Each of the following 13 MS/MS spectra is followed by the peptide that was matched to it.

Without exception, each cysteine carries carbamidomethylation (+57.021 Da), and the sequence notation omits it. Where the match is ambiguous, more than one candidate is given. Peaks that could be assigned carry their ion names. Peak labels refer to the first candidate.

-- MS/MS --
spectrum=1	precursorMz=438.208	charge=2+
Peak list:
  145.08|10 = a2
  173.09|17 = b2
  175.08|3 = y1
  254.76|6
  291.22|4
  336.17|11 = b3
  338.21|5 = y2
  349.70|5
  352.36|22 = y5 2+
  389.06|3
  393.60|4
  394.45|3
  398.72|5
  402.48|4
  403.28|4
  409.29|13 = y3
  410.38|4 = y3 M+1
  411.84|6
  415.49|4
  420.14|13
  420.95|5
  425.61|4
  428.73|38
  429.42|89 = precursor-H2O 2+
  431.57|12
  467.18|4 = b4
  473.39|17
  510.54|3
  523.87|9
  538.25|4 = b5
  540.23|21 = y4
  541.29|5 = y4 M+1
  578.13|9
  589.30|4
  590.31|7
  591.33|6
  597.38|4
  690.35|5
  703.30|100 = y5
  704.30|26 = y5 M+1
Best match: TAYMAYR
Est. probability: 99%

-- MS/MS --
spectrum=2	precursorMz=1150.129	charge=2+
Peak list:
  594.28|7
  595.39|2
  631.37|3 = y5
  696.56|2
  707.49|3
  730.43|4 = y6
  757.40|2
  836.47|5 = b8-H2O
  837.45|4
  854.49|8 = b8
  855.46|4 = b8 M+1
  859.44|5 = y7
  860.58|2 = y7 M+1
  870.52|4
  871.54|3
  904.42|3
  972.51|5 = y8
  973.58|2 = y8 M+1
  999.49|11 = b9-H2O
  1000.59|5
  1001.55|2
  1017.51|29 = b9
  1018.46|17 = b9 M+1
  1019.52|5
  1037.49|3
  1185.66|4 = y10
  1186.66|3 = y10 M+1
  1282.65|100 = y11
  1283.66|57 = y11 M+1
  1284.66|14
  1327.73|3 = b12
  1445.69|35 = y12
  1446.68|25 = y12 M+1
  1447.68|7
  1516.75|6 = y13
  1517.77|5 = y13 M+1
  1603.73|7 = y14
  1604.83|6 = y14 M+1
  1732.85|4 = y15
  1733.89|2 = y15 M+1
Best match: ILQVLESAYPNVLEVEDLVR
Est. probability: 99%

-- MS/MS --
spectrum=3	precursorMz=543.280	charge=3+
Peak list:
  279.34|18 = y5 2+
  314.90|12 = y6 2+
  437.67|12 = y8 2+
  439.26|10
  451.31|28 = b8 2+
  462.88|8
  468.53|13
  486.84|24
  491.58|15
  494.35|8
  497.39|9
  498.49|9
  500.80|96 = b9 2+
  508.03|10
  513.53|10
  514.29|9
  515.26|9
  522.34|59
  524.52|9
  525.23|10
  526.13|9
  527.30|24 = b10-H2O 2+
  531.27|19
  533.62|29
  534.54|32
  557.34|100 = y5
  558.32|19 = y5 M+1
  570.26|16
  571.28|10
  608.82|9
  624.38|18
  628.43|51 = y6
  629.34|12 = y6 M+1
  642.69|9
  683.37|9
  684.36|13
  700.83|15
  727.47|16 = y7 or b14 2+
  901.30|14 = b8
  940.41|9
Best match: EHDVAAMFVAPTAIR
Est. probability: 90%

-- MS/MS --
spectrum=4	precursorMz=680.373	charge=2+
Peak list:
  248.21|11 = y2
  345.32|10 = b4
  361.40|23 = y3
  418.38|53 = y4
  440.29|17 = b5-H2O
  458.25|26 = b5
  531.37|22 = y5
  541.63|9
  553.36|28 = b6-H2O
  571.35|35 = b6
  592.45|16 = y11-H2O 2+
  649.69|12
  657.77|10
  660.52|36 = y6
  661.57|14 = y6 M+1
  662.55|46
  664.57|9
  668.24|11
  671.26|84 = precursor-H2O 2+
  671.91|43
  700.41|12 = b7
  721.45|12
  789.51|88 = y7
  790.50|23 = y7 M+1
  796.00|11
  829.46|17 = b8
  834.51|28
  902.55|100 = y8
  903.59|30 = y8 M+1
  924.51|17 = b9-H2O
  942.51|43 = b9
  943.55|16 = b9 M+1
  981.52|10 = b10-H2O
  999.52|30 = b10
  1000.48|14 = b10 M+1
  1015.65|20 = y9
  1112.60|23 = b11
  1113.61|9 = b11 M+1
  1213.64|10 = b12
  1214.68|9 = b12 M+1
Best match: GTDALLEELGLTK
Est. probability: 99%

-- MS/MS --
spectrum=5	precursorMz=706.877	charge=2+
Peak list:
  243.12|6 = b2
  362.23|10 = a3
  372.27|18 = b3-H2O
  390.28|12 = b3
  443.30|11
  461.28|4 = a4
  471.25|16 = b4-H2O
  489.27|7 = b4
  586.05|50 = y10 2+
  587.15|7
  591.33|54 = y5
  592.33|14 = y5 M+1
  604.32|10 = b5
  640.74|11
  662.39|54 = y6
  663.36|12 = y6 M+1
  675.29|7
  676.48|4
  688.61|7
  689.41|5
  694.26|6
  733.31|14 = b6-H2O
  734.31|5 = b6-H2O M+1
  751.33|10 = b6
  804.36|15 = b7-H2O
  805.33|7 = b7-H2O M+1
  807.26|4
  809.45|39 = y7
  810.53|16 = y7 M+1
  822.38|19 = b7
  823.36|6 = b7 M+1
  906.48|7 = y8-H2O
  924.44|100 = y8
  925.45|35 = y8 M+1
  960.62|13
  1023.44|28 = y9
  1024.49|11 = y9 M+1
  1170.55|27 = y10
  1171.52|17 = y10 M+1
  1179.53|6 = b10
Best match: EIFVDFAPFLSK
Est. probability: 99%

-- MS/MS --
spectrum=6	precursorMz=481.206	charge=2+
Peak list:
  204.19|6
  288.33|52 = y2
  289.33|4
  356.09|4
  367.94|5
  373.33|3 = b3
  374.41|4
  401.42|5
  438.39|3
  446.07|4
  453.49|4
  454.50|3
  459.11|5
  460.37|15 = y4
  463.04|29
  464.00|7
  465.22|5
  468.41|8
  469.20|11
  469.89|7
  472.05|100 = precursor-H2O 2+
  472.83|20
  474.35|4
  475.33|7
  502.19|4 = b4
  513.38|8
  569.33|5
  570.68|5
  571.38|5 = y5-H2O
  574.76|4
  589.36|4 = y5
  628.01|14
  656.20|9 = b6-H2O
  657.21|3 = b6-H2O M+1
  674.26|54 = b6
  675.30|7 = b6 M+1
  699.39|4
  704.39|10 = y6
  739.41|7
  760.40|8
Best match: CPDEGDLR
Est. probability: 99%

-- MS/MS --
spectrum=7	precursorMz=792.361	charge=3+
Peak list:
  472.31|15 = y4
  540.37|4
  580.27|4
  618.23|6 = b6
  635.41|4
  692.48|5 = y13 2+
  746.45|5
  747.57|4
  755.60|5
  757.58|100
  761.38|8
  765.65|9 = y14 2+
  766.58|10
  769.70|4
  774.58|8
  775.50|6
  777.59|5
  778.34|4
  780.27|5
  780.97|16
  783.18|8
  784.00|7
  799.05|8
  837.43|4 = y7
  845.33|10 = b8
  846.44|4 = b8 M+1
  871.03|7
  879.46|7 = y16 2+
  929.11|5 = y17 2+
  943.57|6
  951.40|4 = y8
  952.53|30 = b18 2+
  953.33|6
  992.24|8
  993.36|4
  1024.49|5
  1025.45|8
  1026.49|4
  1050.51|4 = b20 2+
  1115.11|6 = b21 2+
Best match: CATDAVQVFGGNGFNSDYPVEK
Est. probability: 90%

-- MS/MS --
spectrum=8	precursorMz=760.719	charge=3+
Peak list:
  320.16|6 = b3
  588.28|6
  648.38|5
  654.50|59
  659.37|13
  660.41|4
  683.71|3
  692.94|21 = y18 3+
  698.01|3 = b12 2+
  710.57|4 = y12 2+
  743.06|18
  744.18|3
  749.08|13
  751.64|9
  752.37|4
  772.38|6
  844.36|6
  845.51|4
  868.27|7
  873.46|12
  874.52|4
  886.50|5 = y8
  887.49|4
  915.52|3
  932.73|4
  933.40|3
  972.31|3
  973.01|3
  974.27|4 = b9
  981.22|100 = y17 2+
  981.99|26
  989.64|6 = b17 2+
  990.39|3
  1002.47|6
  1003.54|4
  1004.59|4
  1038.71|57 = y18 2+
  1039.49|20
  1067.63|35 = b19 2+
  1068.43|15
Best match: GFDPESEVLKEYENQVLGVK
Est. probability: 90%

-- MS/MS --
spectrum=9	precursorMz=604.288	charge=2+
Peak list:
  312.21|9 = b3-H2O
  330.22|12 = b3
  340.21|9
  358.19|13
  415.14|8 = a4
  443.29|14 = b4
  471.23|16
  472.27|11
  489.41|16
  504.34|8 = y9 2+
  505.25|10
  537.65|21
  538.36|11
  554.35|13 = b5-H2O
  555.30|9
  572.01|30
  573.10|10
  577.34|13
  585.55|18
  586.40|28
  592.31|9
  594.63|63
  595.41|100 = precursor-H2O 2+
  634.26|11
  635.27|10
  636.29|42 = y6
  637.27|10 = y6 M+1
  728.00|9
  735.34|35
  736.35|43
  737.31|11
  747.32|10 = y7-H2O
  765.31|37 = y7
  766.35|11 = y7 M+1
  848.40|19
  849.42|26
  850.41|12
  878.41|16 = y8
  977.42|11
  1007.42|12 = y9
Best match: ISEIEGKTDTD
Est. probability: 99%

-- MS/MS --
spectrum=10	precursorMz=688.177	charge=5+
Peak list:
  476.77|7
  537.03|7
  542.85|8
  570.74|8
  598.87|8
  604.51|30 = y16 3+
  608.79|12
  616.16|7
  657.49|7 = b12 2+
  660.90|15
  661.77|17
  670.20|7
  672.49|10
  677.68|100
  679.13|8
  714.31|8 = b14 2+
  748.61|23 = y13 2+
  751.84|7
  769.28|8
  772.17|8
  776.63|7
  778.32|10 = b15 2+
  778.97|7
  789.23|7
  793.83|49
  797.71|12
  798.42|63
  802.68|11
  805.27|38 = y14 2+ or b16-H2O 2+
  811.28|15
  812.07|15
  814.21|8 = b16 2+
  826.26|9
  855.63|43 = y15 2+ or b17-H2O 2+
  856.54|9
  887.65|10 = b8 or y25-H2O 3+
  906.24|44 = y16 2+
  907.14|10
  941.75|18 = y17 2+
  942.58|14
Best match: VMSVDKVQTPDLGGQATTLEVIQAIIEDIKPK
Est. probability: 90%

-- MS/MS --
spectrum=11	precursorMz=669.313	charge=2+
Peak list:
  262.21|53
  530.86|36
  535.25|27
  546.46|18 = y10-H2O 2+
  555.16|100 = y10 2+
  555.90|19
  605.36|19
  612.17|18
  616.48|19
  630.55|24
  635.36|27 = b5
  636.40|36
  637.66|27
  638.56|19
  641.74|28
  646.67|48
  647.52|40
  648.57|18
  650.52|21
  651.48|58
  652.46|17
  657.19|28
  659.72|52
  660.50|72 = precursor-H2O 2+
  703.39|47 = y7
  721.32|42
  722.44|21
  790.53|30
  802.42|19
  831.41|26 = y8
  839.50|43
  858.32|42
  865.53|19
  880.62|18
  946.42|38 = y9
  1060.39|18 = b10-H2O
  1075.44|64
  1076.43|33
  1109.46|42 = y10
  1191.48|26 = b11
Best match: DIYDQGGEEAIK
Est. probability: 99%

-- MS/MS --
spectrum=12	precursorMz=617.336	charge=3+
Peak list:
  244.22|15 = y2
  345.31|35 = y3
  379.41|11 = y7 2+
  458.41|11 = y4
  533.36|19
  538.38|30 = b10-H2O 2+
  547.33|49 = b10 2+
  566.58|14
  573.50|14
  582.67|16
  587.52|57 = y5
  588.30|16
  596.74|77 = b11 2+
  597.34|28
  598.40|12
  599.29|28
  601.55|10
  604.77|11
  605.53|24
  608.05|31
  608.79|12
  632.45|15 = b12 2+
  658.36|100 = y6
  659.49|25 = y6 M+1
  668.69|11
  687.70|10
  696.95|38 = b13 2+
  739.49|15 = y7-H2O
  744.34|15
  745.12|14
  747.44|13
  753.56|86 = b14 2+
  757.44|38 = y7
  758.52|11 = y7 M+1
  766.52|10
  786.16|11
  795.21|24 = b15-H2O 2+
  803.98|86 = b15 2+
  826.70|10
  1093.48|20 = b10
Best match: GLEHITVDDLVAEITPK
Est. probability: 90%

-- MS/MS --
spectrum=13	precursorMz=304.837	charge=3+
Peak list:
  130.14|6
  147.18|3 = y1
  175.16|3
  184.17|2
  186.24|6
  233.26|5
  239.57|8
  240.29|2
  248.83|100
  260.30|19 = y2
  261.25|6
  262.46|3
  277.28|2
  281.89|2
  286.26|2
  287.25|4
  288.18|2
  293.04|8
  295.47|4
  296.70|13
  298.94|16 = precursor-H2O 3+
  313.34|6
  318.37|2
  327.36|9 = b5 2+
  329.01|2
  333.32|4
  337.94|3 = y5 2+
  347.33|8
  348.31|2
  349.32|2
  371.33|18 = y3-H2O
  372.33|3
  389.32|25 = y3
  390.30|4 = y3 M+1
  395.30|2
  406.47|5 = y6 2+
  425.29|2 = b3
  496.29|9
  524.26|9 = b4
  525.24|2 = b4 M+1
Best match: THWVELK
Est. probability: 95%

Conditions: The sample comes from Magallana gigas. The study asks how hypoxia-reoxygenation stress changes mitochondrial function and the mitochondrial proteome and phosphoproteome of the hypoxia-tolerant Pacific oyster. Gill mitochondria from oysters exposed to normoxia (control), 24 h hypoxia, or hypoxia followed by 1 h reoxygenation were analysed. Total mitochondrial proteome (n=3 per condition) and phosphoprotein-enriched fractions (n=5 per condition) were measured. The proteins had been digested by trypsin. MS2 resolution: low (0.5 m/z tolerance).